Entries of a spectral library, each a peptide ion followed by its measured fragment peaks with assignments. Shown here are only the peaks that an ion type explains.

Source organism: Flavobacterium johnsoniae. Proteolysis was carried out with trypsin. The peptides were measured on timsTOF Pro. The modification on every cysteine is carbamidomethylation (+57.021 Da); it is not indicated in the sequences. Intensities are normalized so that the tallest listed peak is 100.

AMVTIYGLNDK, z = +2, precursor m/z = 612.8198
302.1500 7 b3
358.1740 2 y3-H2O
359.1570 6 y3-NH3
376.1810 12 y3
385.1900 19 b4-H2O
403.2010 14 b4
435.2270 2 internal TIYG
489.2680 10 y4
498.2720 11 b5-H2O
529.2580 5 y5-NH3
546.2860 54 y5
568.2960 5 y10-H2O^2
691.3410 2 y6-H2O
692.3300 8 y6-NH3
709.3530 100 y6
822.4340 49 y7
905.4720 3 y8-H2O
923.4840 72 y8
1004.5400 6 y9-H2O
1022.5540 52 y9
Estimated confidence: 99%

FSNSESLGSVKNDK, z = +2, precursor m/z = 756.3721
436.1790 4 b4
504.2770 6 y4
565.2220 2 b5
582.3050 2 y11^2
639.3150 4 y12^2
652.2570 2 b6
690.3880 2 y6
747.3180 4 b7-H2O
747.3960 12 y7
747.8500 2 precursor-NH3^2
804.3370 3 b8-H2O
947.5170 8 y9
1163.6040 6 y11
1365.6080 6 b13
1511.7360 100 precursor
Estimated confidence: 99%

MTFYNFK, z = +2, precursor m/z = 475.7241
276.1720 6 y2-H2O
408.2220 31 y3
425.1830 13 internal FYN
526.2270 8 internal TFYN
554.2690 22 y4-NH3
571.2890 77 y4
718.3570 100 y5
819.4100 95 y6
Estimated confidence: 98%